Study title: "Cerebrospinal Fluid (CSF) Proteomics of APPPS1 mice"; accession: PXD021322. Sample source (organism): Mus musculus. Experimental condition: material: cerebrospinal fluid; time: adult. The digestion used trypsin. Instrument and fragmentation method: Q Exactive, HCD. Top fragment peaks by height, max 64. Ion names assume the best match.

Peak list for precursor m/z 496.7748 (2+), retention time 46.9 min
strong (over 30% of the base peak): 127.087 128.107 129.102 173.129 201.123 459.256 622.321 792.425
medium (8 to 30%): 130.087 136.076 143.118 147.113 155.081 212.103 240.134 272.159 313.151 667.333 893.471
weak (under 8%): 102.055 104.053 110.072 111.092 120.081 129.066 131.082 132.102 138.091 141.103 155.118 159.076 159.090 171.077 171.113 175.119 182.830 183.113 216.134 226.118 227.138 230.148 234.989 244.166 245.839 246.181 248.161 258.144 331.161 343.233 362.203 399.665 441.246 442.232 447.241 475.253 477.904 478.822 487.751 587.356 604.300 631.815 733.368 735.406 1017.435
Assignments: 459.26 (y4), 173.13 (a2), 792.43 (y7), 201.12 (b2), 622.32 (y5), 129.10 (y1-H2O), 893.47 (y8), 240.13 (b3-H2O), 147.11 (y1), 136.08 (immonium Y), 130.09 (y1-NH3), 212.10 (int PN), 313.15 (int PNT), 143.12 (int GL-CO), 272.16 (int TGL), 258.14 (b3), 159.08 (int TG), 441.25 (y4-H2O), 183.11 (b2-H2O), 735.41 (y6), 248.16 (y2), 442.23 (y4-NH3), 447.24 (y8^2), 131.08 (int TG-CO), 230.15 (a3), 171.11 (int GL), 362.20 (y3)
Top hit: VTGLYPNTK (confident)
Modifications: none
Elemental formula: C45H73N11O14
Monoisotopic mass: 991.5338 Da
Error: +1.2 ppm
Explained intensity: 72%
Residues whose order the peaks leave open: none